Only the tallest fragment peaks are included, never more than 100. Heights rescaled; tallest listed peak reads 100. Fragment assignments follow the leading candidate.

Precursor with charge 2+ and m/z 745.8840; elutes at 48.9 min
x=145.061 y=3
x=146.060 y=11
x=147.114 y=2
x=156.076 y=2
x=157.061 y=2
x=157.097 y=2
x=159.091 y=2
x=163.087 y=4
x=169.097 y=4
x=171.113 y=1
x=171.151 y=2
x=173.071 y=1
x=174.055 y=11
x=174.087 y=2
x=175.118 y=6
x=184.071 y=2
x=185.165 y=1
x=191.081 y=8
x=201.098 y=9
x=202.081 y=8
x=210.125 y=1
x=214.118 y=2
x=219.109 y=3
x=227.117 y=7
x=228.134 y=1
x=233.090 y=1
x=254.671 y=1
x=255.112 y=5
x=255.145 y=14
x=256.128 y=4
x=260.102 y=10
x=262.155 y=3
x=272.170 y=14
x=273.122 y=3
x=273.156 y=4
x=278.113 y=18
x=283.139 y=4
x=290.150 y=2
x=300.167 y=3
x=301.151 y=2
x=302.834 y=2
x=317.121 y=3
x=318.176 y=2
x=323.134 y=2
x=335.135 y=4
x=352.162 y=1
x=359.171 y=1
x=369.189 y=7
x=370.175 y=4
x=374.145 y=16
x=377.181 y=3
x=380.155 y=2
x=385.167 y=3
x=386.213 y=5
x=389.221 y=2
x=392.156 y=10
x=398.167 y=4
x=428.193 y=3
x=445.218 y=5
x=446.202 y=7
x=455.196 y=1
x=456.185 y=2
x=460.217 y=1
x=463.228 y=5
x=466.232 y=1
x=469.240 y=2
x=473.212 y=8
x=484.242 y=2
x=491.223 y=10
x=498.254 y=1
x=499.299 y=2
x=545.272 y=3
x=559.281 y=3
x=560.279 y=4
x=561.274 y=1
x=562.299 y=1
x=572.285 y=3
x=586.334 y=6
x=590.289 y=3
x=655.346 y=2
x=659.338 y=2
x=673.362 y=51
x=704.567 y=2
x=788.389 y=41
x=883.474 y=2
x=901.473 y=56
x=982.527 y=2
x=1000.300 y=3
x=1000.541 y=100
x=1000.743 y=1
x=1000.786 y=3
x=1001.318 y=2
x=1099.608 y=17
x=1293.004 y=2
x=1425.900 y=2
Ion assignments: 1000.54 (y9), 901.47 (y8), 673.36 (y6), 788.39 (y7), 278.11 (internal-SW(kyn)), 1099.61 (y10), 374.15 (b4-18), 272.17 (y2), 255.15 (y2-17), 392.16 (b4), 260.10 (internal-SW(kyn)-18), 491.22 (b5), 202.08 (b3), 473.21 (b5-18), 369.19 (y3-17), 586.33 (y5), 175.12 (y1), 386.21 (y3), 463.23 (a5), 335.14 (internal-GSW(kyn)), 262.16 (internal-W(kyn)V-28), 377.18 (internal-SW(kyn)V), 145.06 (internal-GS), 572.29 (b6-18), 590.29 (b6), 982.53 (y9-18), 174.09 (a3), 184.07 (b3-18), 655.35 (y6-18), 290.15 (internal-W(kyn)V), 159.09 (W immonium), 499.30 (y4), 562.30 (a6), 359.17 (internal-SW(kyn)V-18), 228.13 (internal-IN)
Suggested sequence: GGSW(kyn)VVIDSSINPR, fairly high, 90%
Formula: C64H103N19O22
Monoisotopic mass: 1489.7525 Da
Precursor error: +0.6 ppm
Protein match: Acetyl-CoA carboxylase 1 (ACACA, Q13085)
Protein positions: 2090-2103
Organism: Homo sapiens
Measured neutral mass: 1489.753 Da

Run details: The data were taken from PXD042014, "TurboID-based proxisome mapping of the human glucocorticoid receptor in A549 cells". The sample derives from Homo sapiens. The sample: strain: A549; material: cells; extract: streptavidin pull-down of biotinylated proteins. Digestion: trypsin. Which instrument and fragmentation? Q Exactive HF and HCD.